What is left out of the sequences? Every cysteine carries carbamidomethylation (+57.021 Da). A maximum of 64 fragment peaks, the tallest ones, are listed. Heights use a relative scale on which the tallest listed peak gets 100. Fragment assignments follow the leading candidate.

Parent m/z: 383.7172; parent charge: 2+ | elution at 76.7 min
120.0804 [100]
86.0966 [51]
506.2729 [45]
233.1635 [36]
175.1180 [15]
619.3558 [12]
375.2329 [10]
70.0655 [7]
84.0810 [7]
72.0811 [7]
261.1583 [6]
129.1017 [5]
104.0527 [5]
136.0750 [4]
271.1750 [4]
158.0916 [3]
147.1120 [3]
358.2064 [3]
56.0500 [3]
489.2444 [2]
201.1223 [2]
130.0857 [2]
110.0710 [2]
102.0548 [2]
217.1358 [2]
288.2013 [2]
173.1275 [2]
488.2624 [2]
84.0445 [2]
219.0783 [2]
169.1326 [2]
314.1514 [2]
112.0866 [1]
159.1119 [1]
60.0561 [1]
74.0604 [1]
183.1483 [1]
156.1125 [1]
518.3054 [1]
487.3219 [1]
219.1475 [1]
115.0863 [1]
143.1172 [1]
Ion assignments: 147.1120 -> y1 +K | 358.2064 -> y3 +PN | 201.1223 -> b2 +TV | 506.2729 -> b5 +AHP | 129.1017 -> y1-18 | 130.0857 -> y1-17 | 488.2624 -> b5-18 | 74.0604 -> a1 | 173.1275 -> a2 | 70.0655 -> immonium P | 72.0811 -> immonium V | 84.0810 -> immonium K-17 | 110.0710 -> immonium H
Match: TVAHPNK (high)
Mods: none
Elemental formula: C33H55N11O10
Error: +8.5 ppm
Bond coverage: 4 of 6
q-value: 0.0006
Protein match: Tumor necrosis factor receptor superfamily member 26-like (LOC115597149, A0A671WJP3)
Position in protein: 2-8
Organism: Sparus aurata
Measured neutral mass: 765.420 Da

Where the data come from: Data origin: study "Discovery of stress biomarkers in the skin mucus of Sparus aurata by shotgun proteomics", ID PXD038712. Species: Sparus aurata. Experimental condition: material: skin mucus; treatment: hypoxia. The protease used was trypsin. Spectra were acquired on Q Exactive.